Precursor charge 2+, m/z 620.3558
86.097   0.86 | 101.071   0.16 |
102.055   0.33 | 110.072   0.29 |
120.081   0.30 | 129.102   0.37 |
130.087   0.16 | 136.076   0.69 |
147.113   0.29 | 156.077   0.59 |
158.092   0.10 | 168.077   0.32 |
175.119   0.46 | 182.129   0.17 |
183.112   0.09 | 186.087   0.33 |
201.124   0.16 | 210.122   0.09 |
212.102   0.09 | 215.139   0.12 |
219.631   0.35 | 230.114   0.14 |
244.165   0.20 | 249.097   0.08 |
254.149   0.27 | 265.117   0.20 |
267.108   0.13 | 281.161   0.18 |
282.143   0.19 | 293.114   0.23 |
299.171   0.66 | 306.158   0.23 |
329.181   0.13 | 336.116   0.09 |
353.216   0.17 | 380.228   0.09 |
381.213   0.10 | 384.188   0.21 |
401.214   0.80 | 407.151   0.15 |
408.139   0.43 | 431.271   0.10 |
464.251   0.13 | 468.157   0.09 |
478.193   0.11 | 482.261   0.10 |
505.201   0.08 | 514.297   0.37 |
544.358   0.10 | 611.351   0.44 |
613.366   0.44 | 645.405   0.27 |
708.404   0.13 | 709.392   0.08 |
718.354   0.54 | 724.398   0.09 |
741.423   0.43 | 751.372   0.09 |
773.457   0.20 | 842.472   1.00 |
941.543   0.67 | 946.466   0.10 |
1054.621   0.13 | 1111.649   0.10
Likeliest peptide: QGIVTQVIPER [very high]
Chemical formula: C54H94N16O17
Calculated mass: 1238.6983 Da
Error: -1.0 ppm
Share of listed intensity explained: 56%
Cleavages seen: 9 of 10
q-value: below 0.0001
Protein match: Large ribosomal subunit protein uL24m (mRpL24, Q9VMY1)
Location: 101-111
Species: Drosophila melanogaster
Peak annotations: 86.097 -> imm(L/I), 101.071 -> a1, 102.055 -> imm(E), 158.092 -> a2, 168.077 -> b2-H2O, 175.119 -> y1, 183.112 -> internal VT-H2O, 186.087 -> b2, 201.124 -> internal VT, 212.102 -> internal TQ-H2O, 230.114 -> internal TQ, 281.161 -> b3-H2O, 282.143 -> b3-NH3, 299.171 -> b3, 329.181 -> internal VTQ, 380.228 -> b4-H2O, 381.213 -> b4-NH3, 384.188 -> y3-NH3, 401.214 -> y3, 482.261 -> b5-NH3, 514.297 -> y4, 611.351 -> p-H2O²⁺, 613.366 -> y5, 708.404 -> b7-H2O, 709.392 -> b7-NH3, 724.398 -> y6-NH3, 741.423 -> y6, 842.472 -> y7, 941.543 -> y8, 1054.621 -> y9, 1111.649 -> y10

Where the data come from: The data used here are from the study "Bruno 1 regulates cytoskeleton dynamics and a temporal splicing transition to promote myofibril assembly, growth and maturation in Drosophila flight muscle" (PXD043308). The sample was prepared from Drosophila melanogaster. The sample: material: flight muscle. The proteins were cleaved with trypsin. MS2 spectra: HCD, acquired on Q Exactive HF.